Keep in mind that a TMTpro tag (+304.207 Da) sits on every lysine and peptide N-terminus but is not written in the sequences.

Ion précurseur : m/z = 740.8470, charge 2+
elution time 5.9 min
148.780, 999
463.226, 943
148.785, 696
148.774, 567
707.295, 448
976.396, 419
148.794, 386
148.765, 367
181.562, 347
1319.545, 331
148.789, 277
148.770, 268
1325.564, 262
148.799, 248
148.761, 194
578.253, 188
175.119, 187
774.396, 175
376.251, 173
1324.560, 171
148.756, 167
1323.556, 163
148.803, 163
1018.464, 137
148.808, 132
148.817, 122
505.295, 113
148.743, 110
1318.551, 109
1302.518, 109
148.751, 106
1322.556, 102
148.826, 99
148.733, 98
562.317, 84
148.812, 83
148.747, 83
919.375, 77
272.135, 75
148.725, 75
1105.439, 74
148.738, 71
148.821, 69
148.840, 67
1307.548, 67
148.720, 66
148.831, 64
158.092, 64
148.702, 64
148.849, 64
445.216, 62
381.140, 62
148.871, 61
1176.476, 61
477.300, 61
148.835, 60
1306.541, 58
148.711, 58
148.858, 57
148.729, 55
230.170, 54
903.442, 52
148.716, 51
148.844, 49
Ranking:
  AEGPDEDSSNR - 99%
Theoretical neutral mass: 1479.6762 Da | Share of listed intensity explained: 29% | Cleavages seen: 7 of 10 | Protein match: Protein disulfide-isomerase A4 (PDIA4, P13667) | Taxon: Homo sapiens | Neutral mass: 1479.679 Da | Specificity: one end was not made by the enzyme
Fragment assignments: [(175.119, "y1 +R"), (463.226, "y4 +SSN"), (578.253, "y5 +D"), (707.295, "y6 +E"), (919.375, "y8 +PD"), (976.396, "y9 +G"), (1105.439, "y10 +E"), (376.251, "b1 +A"), (505.295, "b2 +E"), (562.317, "b3 +G"), (774.396, "b5 +PD"), (903.442, "b6 +E"), (1018.464, "b7 +D"), (158.092, "y1-17"), (272.135, "y2-17"), (445.216, "y4-18"), (477.300, "a2")]

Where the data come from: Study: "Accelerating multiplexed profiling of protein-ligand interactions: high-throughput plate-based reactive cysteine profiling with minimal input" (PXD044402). The sample derives from Homo sapiens. Recorded for this sample: strain: HEK293T; material: cell lysate; extract: DBIA-labelled cysteine peptides, streptavidin enrichment. Protease for the digest: trypsin. Mass spectrometer Orbitrap Eclipse, fragmentation HCD.